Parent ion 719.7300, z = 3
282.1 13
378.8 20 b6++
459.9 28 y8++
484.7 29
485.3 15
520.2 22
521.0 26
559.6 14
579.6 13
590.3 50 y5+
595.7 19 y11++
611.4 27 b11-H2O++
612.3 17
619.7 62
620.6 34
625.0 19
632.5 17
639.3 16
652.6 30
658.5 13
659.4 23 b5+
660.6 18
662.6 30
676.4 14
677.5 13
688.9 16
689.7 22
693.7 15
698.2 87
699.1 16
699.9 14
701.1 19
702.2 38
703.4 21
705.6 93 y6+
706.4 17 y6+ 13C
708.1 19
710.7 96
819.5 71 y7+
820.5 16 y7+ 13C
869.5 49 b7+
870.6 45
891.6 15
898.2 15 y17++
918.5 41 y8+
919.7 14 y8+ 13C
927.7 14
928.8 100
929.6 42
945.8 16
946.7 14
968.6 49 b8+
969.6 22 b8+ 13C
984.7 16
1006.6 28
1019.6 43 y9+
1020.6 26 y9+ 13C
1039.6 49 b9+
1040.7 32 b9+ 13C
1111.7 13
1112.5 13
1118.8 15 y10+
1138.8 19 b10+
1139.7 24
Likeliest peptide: [Carbamyl]-YRPQAPIVAVTVNDSISRK - likely

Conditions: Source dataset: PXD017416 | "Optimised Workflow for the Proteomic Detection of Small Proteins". The specimen is from Bacillus subtilis subsp. subtilis str. 168. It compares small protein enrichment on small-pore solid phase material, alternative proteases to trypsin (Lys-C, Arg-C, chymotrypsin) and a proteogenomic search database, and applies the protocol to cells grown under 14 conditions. The sample: strain: 168 trp+; material: cells; extract: Lys-C digest; method: LTQ Orbitrap Elite, CID. The enzyme used for digestion was trypsin. Spectra were acquired by CID fragmentation. MS2 resolution: low (0.5 m/z tolerance).